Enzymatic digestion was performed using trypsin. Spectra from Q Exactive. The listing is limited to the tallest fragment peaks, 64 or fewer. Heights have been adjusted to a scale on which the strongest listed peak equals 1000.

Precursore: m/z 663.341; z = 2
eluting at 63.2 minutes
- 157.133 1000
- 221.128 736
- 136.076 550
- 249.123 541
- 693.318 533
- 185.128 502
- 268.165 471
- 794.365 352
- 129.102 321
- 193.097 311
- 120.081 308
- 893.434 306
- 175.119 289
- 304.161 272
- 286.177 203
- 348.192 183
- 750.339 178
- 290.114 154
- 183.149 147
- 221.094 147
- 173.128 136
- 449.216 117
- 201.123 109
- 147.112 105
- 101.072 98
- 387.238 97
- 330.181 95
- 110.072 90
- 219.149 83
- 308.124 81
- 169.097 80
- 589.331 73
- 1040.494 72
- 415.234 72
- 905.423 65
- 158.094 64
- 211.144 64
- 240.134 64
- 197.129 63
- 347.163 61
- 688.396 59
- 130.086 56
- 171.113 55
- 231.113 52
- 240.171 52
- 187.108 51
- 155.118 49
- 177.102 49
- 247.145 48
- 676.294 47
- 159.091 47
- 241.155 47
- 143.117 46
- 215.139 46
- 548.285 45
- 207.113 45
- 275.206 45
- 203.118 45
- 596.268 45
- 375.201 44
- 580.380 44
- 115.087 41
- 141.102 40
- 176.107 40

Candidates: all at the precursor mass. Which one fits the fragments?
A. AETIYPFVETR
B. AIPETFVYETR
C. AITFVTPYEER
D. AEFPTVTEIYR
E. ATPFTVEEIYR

(C)

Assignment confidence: confident, 99%
Peaks accounted for: imm(F) (120.081); imm(Y) (136.076); a2 (157.133); y1-NH3 (158.094); int VT-CO (173.128); y1 (175.119); b2 (185.128); int IT-H2O (197.129); int VT (201.123); int IT (215.139); int FV-CO (219.149); int TF-CO (221.128); int TF-H2O (231.113); int FV (247.145); int TF (249.123); b3-H2O (268.165); b3 (286.177); y2 (304.161); int TFV-H2O (330.181); y5++ (347.163); int TFV (348.192); b4-H2O (415.234); y4 (596.268); y5-NH3 (676.294); y5 (693.318); y6 (794.365); y7 (893.434); y8 (1040.494)